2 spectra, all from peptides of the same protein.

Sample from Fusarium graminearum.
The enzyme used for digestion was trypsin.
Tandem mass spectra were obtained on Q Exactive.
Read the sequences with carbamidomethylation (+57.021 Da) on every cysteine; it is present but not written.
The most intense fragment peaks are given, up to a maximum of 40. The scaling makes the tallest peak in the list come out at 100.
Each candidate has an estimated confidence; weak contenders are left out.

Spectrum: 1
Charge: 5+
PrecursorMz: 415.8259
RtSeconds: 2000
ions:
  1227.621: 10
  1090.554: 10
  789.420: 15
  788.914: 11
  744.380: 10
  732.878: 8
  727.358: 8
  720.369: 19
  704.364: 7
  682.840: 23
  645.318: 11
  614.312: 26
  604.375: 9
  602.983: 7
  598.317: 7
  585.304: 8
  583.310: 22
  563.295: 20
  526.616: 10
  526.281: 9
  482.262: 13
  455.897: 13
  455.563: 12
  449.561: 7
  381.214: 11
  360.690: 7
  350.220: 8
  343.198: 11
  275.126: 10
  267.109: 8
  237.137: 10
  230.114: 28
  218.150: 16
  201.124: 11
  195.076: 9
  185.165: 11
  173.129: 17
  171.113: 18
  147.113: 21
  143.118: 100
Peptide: GLVTQLVHHEQIHTTYAK
How sure: confident, 99%
Fragment assignments:
y(1): 147.113
y(2): 218.150
y(3): 381.214
y(4): 482.262
y(5): 583.310
y(6): 720.369
y(6)^2+: 360.690
y(9): 1090.554
y(10): 1227.621
y(10)^2+: 614.312
y(11)^2+: 682.840
y(11)^3+: 455.563
y(13)^2+: 788.914
y(13)^3+: 526.281
b(2): 171.113
y(2)-NH3: 201.124
a(2): 143.118
internal TQ: 230.114
internal VH: 237.137
internal HE: 267.109
internal HH: 275.126
internal TQL: 343.198
internal LVH: 350.220
y(11)^3+ isotope: 455.897
y(13)^3+ isotope: 526.616
y(13)^2+ isotope: 789.420

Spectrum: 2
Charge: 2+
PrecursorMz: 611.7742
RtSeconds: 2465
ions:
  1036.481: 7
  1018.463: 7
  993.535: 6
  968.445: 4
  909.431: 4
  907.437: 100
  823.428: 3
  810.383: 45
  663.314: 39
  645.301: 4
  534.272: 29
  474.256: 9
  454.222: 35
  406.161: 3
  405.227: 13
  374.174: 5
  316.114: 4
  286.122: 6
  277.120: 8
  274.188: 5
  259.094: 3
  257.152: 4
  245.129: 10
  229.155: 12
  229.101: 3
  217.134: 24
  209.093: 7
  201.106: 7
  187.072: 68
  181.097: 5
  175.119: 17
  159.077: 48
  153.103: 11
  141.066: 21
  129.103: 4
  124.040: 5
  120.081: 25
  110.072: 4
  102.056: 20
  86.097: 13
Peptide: GEEPFEEMVR
How sure: confident, 99%
Fragment assignments:
y(1): 175.119
y(2): 274.188
y(3): 405.227
y(4): 534.272
y(5): 663.314
y(6): 810.383
y(7): 907.437
y(7)^2+: 454.222
y(8): 1036.481
b(2): 187.072
b(3): 316.114
y(5)-H2O: 645.301
y(8)-H2O: 1018.463
a(2): 159.077
internal PF-CO: 217.134
internal PF: 245.129
internal EE: 259.094
internal FE: 277.120
internal EPF: 374.174
internal FEE: 406.161
imm(E): 102.056
imm(F): 120.081

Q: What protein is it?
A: Uncharacterized protein (FUG_LOCUS35225, A0A2H3FTS4, Gibberella zeae).

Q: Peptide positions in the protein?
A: GLVTQLVHHEQIHTTYAK (24-41), GEEPFEEMVR (160-169).

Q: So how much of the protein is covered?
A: 13% of the protein: 28 of 222 residues.